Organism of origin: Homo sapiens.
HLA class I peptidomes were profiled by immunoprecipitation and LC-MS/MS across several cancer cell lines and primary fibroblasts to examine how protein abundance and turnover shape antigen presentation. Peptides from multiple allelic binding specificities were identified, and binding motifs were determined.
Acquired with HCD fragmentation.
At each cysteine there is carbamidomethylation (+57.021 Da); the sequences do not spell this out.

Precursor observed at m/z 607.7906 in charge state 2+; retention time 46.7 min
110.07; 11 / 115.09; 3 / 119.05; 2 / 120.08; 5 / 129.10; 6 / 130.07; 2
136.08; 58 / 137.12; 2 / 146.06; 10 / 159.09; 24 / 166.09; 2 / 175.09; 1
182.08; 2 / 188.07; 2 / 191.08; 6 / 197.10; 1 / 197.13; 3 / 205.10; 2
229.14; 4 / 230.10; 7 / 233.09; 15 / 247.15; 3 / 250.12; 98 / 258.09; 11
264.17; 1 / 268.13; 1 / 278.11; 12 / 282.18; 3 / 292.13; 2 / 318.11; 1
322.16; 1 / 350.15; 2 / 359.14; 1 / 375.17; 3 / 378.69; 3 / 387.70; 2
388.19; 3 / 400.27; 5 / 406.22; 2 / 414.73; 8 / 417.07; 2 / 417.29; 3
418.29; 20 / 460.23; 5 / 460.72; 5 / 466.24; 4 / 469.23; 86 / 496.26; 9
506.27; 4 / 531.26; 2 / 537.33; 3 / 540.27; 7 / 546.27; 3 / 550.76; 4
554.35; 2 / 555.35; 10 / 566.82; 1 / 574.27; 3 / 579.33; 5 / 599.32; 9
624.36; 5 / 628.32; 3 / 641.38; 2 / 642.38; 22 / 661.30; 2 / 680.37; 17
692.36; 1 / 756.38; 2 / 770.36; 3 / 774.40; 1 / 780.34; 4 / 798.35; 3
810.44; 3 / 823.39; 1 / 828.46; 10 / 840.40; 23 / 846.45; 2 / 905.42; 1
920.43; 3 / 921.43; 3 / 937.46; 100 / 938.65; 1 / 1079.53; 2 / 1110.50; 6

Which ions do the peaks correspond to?
136.08	imm(Y)
182.08	y1
230.10	internal PC-CO
250.12	a2
258.09	internal PC
278.11	b2
292.13	y2-H2O
359.14	internal PCT
375.17	b3
460.23	y7-H2O++
460.72	y7-NH3++
466.24	y3
469.23	y7++
550.76	y8++
579.33	y4
628.32	internal PCTLR
680.37	y5
756.38	internal PCTLRQ
840.40	y6
905.42	b7
920.43	y7-NH3
921.43	y7-NH3 isotope
937.46	y7

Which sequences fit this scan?
1. NYPCTLRQY - very high, 99%

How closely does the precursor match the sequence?
m/z calculated: 607.7848. Resulting error: +9.6 ppm.

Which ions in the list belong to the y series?
y1, y3, y4, y5, y6, y7 and y8.